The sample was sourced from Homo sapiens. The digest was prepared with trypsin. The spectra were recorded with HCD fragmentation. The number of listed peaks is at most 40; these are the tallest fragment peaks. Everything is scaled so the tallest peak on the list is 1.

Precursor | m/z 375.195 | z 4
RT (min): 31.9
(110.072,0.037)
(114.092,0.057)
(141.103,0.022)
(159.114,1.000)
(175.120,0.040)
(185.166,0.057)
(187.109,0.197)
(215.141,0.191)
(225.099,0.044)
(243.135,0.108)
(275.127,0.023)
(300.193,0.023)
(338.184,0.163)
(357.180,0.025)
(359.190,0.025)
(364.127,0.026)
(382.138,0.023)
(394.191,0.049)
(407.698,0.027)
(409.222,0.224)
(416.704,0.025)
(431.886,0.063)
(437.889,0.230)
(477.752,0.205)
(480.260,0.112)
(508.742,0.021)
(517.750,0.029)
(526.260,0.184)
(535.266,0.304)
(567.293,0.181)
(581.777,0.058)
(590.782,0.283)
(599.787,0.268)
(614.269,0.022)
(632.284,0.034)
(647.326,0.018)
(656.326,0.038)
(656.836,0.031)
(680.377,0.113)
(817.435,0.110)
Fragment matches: 175.120 [y1] | 338.184 [y2] | 409.222 [y3] | 480.260 [y4] | 567.293 [y5] | 680.377 [y6] | 817.435 [y7] | 477.752 [y8(2+)] | 535.266 [y9(2+)] | 357.180 [y9(3+)] | 599.787 [y10(2+)] | 656.326 [y11(2+)] | 437.889 [y11(3+)] | 187.109 [b2] | 300.193 [b3] | 590.782 [y10-H2O(2+)] | 647.326 [y11-H2O(2+)] | 159.114 [a2] | 215.141 [int(LE-CO)] | 243.135 [int(LE)] | 275.127 [int(HH)] | 364.127 [int(EN[Deamidated]H-H2O)] | 382.138 [int(EN[Deamidated]H)] | 110.072 [imm. H]
Match: SVLEN[Deamidated]HHLSAAYR
P(correct): 99%
Competing matches: none
Calculated monoisotopic mass: 1496.7372 Da
Intensity explained: 84%
Source protein: Dual specificity calcium/calmodulin-dependent 3',5'-cyclic nucleotide phosphodiesterase 1C (PDE1C, Q14123)
Species: Homo sapiens